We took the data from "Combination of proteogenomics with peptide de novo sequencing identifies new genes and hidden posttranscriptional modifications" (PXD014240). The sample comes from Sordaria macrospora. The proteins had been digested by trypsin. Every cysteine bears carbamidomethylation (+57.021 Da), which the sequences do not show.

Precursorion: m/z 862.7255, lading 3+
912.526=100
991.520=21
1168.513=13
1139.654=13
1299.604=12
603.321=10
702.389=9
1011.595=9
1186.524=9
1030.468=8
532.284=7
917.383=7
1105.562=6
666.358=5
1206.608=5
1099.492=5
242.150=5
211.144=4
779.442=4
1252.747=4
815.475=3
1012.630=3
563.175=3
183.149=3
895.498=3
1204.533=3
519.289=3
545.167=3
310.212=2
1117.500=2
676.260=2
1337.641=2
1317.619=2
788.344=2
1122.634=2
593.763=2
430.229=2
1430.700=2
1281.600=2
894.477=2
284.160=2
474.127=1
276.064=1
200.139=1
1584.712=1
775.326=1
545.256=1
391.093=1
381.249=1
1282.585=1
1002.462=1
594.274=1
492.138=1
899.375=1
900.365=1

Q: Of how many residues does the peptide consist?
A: Length: 24 residues.

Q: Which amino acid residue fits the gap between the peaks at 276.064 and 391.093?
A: The residue mass of aspartate (D) is 115.027, which matches the gap of 115.029.

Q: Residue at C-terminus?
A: R, arginine.

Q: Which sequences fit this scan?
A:
1. DCDTAIVGGLSCMTNPDIFSGLSR, secure, 99%

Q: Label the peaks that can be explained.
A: 276.064 = b2+, 391.093 = b3+, 474.127 = b4-H2O+, 492.138 = b4+, 519.289 = y5+, 545.167 = b5-H2O+, 563.175 = b5+, 666.358 = y6+, 676.260 = b6+, 775.326 = b7+, 779.442 = y7+, 894.477 = y8+, 991.520 = y9+, 1002.462 = b10+, 1105.562 = y10+, 1206.608 = y11+, 1337.641 = y12+, 1584.712 = y14+

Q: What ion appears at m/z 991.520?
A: The signal at m/z 991.520 corresponds to y9+, namely the last 9 residues (PDIFSGLSR), charge 1+.

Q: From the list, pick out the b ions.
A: b2, b3, b4, b5, b6, b7 and b10.